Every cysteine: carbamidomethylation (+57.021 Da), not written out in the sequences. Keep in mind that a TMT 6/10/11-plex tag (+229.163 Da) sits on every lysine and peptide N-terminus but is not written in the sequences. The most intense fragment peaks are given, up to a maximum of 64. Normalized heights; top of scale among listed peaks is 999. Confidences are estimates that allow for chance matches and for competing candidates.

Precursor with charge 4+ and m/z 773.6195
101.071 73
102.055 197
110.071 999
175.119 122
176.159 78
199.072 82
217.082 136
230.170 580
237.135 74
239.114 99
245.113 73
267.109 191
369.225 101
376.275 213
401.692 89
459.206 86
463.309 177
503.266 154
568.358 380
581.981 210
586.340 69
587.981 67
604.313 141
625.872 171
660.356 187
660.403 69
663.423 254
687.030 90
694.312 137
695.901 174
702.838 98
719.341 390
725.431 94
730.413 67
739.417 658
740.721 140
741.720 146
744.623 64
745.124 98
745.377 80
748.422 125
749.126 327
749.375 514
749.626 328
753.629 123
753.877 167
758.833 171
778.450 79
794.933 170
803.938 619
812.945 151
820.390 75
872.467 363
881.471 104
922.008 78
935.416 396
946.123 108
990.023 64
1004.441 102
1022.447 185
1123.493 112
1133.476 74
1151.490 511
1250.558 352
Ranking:
* GSETDTDSEVHESAS(+79.97)DKDSLSK | good
* GSETDTDSEVHES(+79.97)ASDKDSLSK | speculative
Formula: C115[13C]12H207N29[15N]3O54P; Theoretical neutral mass: 3090.4487 Da; Precursor error: +0.1 ppm; Measured neutral mass: 3090.449 Da; Order not shown by the fragments: G1-E3, S13-S15, S19-L20
Annotated peaks for the leading candidate:
imm. E 102.06
imm. H 110.07
internal-SE-H2O 199.07
internal-SE 217.08
intact tag 230.17
internal-VH 237.14
internal-HE-CO 239.11
internal-HE 267.11
y1+ 376.28
y2+ 463.31
b3+ 503.27
y6++ 568.36
b4+ 604.31
y7++ 625.87
y4+ 663.42
b11++ 694.31
y9-H3PO4++ 695.90
b5+ 719.34
y10-H3PO4++ 739.42
p-H3PO4++++ 749.13
p-H3PO4++++ M+1 749.38
p-H3PO4++++ M+2 749.63
b12++ 758.83
y5+ 778.45
y11-H3PO4++ 803.94
b6+ 820.39
y12-H3PO4++ 872.47
y13-H3PO4++ 922.01
b7+ 935.42
b8-H2O+ 1004.44
b8+ 1022.45
a9+ 1123.49
b9-H2O+ 1133.48
b9+ 1151.49
b10+ 1250.56

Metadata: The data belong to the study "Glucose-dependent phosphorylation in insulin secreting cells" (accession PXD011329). Sample organism: Rattus norvegicus. The study asks how glucose stimulation changes protein phosphorylation and kinase activity over time in insulin-secreting rat beta-cells. INS-1E cells were exposed to high glucose (16.7 mM) or kept at low glucose (2.5 mM) for 5, 30 and 60 min. Samples were TMT10plex-multiplexed, so each run holds several conditions, and both phospho-enriched and non-enriched fractions were analysed. Recorded for this sample: strain: INS-1E; material: cell lysate; medium: Krebs-Ringer bicarbonate HEPES buffer; extract: TiO2 phosphopeptide-enriched; multiplexed conditions: high glucose 16.7 mM and low glucose 2.5 mM at 5, 30 and 60 min. The protease used was trypsin. What were the spectra measured on? LTQ Orbitrap Elite.